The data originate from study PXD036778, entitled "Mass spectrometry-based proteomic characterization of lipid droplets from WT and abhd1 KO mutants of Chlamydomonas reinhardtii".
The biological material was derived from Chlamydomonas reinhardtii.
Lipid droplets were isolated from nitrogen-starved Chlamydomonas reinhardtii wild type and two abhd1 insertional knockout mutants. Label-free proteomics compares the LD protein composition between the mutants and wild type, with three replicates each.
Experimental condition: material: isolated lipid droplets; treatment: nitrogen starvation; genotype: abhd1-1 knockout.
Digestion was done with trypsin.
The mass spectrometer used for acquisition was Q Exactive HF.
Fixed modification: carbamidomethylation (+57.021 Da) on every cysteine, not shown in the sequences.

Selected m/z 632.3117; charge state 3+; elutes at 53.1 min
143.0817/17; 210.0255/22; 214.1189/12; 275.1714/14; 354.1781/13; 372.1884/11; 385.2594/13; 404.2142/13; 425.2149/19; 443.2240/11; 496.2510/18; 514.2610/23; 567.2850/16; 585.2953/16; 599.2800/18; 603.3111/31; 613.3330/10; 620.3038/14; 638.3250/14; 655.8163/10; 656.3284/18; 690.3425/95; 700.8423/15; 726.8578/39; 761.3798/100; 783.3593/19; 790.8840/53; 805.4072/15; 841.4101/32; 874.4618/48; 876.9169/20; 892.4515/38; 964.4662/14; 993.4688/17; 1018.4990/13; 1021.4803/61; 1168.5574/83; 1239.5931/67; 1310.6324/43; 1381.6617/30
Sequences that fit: unassigned